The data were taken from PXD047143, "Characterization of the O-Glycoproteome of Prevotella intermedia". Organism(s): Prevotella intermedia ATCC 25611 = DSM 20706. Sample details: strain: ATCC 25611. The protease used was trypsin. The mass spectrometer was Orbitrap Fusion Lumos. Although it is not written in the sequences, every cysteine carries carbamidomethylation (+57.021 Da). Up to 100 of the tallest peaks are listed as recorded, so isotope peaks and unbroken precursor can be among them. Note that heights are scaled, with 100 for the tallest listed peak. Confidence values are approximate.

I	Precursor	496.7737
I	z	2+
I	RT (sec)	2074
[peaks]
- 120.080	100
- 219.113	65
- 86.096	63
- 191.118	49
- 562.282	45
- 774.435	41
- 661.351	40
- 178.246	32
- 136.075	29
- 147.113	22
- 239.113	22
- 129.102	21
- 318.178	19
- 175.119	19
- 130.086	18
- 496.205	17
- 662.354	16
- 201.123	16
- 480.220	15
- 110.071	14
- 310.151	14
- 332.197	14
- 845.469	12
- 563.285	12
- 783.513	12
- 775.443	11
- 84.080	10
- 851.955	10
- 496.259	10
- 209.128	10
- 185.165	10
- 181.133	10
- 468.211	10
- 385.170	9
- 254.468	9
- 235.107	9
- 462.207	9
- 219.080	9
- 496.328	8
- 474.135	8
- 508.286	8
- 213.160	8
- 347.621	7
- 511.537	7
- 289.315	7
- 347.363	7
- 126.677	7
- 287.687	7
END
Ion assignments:
- 147.113: y1
- 318.178: y3
- 562.282: y5
- 661.351: y6
- 774.435: y7
- 845.469: y8
- 219.113: b2
- 332.197: b3
- 129.102: y1-H2O
- 130.086: y1-NH3
- 191.118: a2
- 185.165: internal LV-CO
- 201.123: internal VT
- 213.160: internal LV
- 84.080: K-NH3 immonium
- 86.096: L/I immonium
- 120.080: F immonium
- 563.285: y5 isotope
- 662.354: y6 isotope
- 775.443: y7 isotope
What it could be:
- FALVTE(me)NGK	90%
Modifications: methylation on E6 | Chemical formula: C45H73N11O14 | Calculated monoisotopic mass: 991.5338 Da | Share of listed intensity explained: 64% | Bonds covered: 6 of 8 | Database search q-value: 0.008 | Precursor neutral mass: 991.533 Da